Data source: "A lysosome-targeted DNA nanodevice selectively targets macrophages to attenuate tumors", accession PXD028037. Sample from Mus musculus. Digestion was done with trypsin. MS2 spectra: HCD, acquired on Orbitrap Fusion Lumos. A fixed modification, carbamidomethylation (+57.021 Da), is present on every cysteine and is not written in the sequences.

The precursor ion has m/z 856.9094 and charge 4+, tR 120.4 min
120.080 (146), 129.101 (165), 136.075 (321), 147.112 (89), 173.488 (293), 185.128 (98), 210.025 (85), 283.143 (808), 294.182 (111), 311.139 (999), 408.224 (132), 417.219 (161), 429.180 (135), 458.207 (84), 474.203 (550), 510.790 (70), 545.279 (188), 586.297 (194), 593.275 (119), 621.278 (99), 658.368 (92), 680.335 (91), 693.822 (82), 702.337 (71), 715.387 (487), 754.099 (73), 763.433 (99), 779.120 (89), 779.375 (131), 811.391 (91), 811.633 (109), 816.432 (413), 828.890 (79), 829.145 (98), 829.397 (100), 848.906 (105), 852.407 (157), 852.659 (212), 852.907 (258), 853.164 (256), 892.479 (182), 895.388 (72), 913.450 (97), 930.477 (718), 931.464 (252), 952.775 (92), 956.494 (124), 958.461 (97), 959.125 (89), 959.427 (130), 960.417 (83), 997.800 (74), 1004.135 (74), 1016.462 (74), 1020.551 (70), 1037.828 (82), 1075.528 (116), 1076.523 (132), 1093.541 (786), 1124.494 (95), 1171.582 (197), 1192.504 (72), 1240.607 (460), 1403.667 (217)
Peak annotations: 147.112 -> y1 | 294.182 -> y2 | 408.224 -> y3 | 763.433 -> y6 | 892.479 -> y7 | 510.790 -> y8 2+ | 956.494 -> y16 2+ | 1020.551 -> y17 2+ | 958.461 -> y23 3+ | 1004.135 -> y24 3+ | 1037.828 -> y25 3+ | 185.128 -> b2 | 680.335 -> b6 | 895.388 -> b14 2+ | 959.427 -> b15 2+ | 129.101 -> y1-H2O | 852.407 -> precursor-H2O 4+ | 852.659 -> precursor-NH3 4+ | 120.080 -> Imm-F | 852.907 -> precursor-NH3 4+ 13C | 853.164 -> precursor-NH3 4+ 13C2
Candidate peptides: {"LAETHQQECCQKFEQLSESAKEELINFK": "secure, 99%"}
Modified residues: only the fixed ones
Theoretical neutral mass: 3423.6075 Da
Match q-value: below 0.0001
Protein's organism: Mus musculus
Measured neutral mass: 3423.608 Da
Order not fixed by the main ion series: L1-A2, Q7-Q11, F13-E14, L16-A20, E23-I25